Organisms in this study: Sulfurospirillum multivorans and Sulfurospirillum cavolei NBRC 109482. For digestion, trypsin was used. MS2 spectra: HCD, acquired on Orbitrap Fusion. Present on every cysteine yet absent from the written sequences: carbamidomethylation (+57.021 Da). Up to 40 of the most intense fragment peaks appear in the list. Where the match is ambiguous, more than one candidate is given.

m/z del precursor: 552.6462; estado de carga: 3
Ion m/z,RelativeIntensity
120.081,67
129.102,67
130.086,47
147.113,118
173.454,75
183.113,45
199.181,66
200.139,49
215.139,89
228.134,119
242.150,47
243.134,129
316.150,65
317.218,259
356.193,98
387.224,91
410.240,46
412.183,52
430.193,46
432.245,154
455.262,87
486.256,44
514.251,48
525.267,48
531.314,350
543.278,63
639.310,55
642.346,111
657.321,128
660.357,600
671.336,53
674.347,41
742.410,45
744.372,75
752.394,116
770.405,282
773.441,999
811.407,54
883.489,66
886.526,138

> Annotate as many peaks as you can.
  147.113 y1+
  317.218 y3+
  432.245 y4+
  531.314 y5+
  660.357 y6+
  773.441 y7+
  387.224 y7++
  886.526 y8+
  228.134 b3+
  356.193 b4+
  455.262 b5+
  657.321 b7+
  770.405 b8+
  883.489 b9+
  129.102 y1-H2O+
  130.086 y1-NH3+
  642.346 y6-H2O+
  525.267 b6-NH3+
  639.310 b7-H2O+
  752.394 b8-H2O+
  200.139 a3+
  742.410 a8+
  215.139 int. LE-CO
  242.150 int. LQ
  243.134 int. LE
  316.150 int. SDL
  430.193 int. QVSD

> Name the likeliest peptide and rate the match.
- GGLQVSDLILEVDGIK: 99%